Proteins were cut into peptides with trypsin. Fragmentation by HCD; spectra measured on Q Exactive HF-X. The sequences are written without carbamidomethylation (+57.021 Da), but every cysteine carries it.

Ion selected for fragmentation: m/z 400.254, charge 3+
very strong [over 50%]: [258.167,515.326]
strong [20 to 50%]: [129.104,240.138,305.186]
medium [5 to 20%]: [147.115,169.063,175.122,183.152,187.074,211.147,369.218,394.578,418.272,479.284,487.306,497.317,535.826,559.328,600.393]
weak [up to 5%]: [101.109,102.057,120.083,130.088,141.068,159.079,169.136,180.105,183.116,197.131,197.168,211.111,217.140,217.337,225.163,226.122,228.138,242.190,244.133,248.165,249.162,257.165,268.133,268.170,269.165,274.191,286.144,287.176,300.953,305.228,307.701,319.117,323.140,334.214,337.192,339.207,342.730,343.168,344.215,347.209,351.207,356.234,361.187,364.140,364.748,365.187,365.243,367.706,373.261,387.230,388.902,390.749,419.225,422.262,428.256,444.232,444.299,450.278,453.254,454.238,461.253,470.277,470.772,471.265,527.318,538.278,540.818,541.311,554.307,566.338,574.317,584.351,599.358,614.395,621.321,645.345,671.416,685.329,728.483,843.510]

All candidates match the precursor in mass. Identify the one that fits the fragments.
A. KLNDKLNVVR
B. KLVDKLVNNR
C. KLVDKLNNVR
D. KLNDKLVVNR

Choice A (KLNDKLNVVR).

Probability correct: 99%
Marked peaks: y1 (175.122), y2 (274.191), y3 (373.261), y4 (487.306), y5 (600.393), y6 (728.483), y6++ (364.748), y7 (843.510), y7++ (422.262), y8++ (479.284), y9++ (535.826), b2 (242.190), b3 (356.234), b4 (471.265), b5 (599.358), y2-NH3 (257.165), y4-NH3 (470.277), y8-NH3++ (470.772), y9-NH3++ (527.318), b2-NH3 (225.163), b3-NH3 (339.207), b4-H2O (453.254), b4-NH3 (454.238), a1 (101.109), parent-NH3+++ (394.578)
Probably co-isolated: EGVPIGTK (2+, m/z 400.74): y1 (147.115), b2 (187.074), y2 (248.165), b3 (286.144), y3 (305.186), y4 (418.272), y5 (515.326), y6 (614.395), y7 (671.416)